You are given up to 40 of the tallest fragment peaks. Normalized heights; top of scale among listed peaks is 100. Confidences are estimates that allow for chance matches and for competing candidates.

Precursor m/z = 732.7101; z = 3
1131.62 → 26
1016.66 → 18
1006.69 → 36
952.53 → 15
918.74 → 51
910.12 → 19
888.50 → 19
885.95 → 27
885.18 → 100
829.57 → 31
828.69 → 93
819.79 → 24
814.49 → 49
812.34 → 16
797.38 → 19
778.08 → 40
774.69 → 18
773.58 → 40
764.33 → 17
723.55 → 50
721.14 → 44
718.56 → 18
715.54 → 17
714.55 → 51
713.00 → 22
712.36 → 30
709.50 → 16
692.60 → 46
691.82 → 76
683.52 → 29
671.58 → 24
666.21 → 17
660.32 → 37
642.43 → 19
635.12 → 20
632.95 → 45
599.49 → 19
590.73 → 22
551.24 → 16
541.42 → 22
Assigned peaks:
660.32,y(6)
773.58,y(7) +I
888.50,y(8) +D
1016.66,y(9) +Q
1131.62,y(10) +D
635.12,y(11)²⁺ +H
691.82,y(12)²⁺ +N
778.08,y(14)²⁺ +GD
828.69,y(15)²⁺ +T
885.18,y(16)²⁺ +L
1006.69,y(18)²⁺ +DK
541.42,b(5)
642.43,b(6) +T
814.49,b(8) +GD
712.36,b(13)²⁺
918.74,b(17)²⁺
590.73,b(11)²⁺ or y(16)³⁺
797.38,b(15)²⁺ or b(8)-NH3
774.69,y(7) M+1
Match: ALDKLTGDNHDQDIGIEITK
Confidence: 99%
Modified residues: none
Molecular formula: C93H154N26O35
Monoisotopic mass: 2195.1070 Da
Precursor error: +0.7 ppm
Cleavages seen: 12 of 19
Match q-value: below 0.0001

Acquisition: Organisms in this study: Bathymodiolus thermophilus and Bathymodiolus azoricus. The sample: material: gill tissue. Cleavage enzyme: trypsin. MS2 resolution: low (0.5 m/z tolerance).